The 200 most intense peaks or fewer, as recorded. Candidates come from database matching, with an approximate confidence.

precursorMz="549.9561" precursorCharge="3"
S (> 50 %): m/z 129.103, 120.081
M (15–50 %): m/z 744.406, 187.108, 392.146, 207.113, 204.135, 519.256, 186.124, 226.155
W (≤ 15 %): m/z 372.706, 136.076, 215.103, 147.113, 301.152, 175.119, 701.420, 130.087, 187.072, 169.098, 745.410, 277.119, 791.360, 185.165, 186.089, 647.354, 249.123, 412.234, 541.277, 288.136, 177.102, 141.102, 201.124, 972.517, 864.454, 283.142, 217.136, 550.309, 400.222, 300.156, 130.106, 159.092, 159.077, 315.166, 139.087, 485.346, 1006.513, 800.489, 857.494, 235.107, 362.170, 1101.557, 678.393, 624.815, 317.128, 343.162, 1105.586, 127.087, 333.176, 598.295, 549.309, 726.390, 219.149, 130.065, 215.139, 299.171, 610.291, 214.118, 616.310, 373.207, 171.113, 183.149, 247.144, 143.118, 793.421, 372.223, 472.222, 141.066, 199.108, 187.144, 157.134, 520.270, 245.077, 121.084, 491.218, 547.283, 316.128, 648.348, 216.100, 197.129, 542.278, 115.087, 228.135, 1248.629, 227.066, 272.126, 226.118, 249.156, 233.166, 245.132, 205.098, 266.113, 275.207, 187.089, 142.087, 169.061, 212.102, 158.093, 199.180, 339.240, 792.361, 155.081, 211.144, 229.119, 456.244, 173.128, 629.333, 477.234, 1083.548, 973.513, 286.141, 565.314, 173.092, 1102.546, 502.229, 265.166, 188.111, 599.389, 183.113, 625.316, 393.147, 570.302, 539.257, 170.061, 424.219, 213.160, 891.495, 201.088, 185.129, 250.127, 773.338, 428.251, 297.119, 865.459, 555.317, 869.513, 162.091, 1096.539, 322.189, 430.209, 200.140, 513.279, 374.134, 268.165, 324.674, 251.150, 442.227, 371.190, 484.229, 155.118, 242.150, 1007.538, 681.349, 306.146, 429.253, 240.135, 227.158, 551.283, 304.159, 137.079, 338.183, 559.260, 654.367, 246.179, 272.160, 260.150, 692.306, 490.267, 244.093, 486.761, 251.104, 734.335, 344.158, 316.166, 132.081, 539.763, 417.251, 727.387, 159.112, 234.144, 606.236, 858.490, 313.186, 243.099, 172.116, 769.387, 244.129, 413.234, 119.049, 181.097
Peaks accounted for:
120.081	imm. F
121.084	imm. F+i
129.103	y(1)-H2O
130.087	y(1)-NH3
130.106	y(1)-H2O+i
147.113	y(1)
159.092	imm. W
169.098	b(2)-NH3
186.124	b(2)
187.108	y(2)-NH3
188.111	y(2)-NH3+i
204.135	y(2)
283.142	b(3)-H2O
301.152	b(3)
315.166	y(3)-H2O
333.176	y(3)
339.240	int(IPK)
362.170	int(DVF)
372.223	a(4)
372.706	y(6)²⁺
373.207	y(6)²⁺+i
374.134	int(FED-H2O)
392.146	int(FED)
393.147	int(FED)+i
400.222	b(4)
412.234	int(PKW)
413.234	int(PKW)+i
486.761	y(8)²⁺
490.267	int(KDVF)
491.218	int(DVFE)
502.229	y(4)-NH3
519.256	y(4)
541.277	int(PKWE)
542.278	int(PKWE)+i
547.283	b(5)
616.310	y(10)-NH3²⁺
624.815	y(10)²⁺
625.316	y(10)²⁺+i
629.333	y(5)-H2O
647.354	y(5)
726.390	y(6)-H2O
727.387	y(6)-H2O+i
744.406	y(6)
745.410	y(6)+i
773.338	b(7)-H2O
791.360	b(7)
792.361	b(7)+i
857.494	y(7)
858.490	y(7)+i
972.517	y(8)
973.513	y(8)+i
1083.548	y(9)-H2O
1101.557	y(9)
1248.629	y(10)
Assignment: GKDVFEDIPKWEGK
ID confidence: 0.99
Alternative assignments: nothing close
Modifications: none; Calculated monoisotopic mass: 1646.8304 Da; Precursor mass error: +9.7 ppm; Intensity explained: 55%; Bonds covered: 12 of 13; Protein match: Microtubule-associated protein (MAP2, A0ABI7YUH5); Position in protein: 457-470; Protein's organism: Felis catus; Precursor neutral mass: 1646.846 Da; Order taken from the database: G1-K2
Probably mixed in: GELVGGLDIVK, 2+, precursor 550.32. Ions: b(2) 187.072, b(3) 300.156, b(5) 456.244, y(7) 701.420, y(8) 800.489

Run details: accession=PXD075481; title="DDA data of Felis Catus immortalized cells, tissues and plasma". Species of origin: Felis catus. Sample conditions: material: brain tissue; health: healthy. Proteins were cut into peptides with trypsin. Instrument: Q Exactive HF, HCD.